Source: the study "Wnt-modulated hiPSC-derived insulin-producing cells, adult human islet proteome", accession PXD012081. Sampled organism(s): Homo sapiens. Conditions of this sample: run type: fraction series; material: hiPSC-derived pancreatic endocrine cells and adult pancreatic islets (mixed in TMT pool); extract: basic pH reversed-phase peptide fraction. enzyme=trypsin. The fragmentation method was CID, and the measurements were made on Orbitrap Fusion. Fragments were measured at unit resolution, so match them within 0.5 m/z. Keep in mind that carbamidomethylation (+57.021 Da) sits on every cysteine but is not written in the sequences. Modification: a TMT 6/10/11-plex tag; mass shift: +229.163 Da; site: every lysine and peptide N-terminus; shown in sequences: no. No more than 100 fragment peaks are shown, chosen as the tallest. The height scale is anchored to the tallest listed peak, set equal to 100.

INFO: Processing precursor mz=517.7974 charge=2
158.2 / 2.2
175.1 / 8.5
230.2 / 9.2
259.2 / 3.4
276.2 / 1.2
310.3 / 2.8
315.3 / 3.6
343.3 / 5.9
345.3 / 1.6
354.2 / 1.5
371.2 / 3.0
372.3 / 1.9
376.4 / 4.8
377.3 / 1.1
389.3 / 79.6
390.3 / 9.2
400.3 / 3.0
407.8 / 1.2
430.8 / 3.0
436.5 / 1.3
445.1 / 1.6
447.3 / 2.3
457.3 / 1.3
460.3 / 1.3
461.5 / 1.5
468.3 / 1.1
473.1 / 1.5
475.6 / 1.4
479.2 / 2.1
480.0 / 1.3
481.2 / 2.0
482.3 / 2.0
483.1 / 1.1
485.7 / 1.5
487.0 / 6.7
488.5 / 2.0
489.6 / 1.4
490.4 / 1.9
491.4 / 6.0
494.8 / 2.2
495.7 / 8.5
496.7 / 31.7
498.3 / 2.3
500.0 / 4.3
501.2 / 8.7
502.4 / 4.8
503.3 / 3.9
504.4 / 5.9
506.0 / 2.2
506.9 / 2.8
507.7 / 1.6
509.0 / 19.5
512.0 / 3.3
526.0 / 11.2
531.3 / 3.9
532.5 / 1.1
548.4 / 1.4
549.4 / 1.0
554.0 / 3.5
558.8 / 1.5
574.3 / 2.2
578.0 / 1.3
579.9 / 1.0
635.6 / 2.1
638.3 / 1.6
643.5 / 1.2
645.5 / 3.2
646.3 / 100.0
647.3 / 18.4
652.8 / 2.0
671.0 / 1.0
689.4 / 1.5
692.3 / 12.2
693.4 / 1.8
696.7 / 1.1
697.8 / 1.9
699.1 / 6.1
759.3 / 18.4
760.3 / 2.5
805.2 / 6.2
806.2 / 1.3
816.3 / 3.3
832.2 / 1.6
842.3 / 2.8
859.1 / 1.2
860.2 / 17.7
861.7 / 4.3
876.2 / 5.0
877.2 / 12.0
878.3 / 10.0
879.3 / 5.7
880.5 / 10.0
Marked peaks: {"y1 +R": 175.1, "y3 +LT": 389.3, "y4 +D": 504.4, "y6 +GM": 692.3, "b1 +L": 343.3, "b2 +G": 400.3, "b3 +M": 531.3, "b4 +D": 646.3, "b5 +L": 759.3, "b6 +T": 860.2, "y1-17": 158.2, "y2-17": 259.2, "y3-18": 371.2, "b6-18": 842.3, "a1": 315.3, "prec-18^2": 509.0, "y3 M+1": 390.3, "b4 M+1": 647.3, "y6 M+1": 693.4, "b5 M+1": 760.3}
Ranking:
* LGMDLTR	99%
PTMs: only the fixed ones
Precursor mass error: +0.9 ppm
Matched intensity: 56%
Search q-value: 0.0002
Protein match: Oxysterol-binding protein-related protein 11 (OSBPL11, Q9BXB4)
Residues: 379-385
Measured neutral mass: 1033.580 Da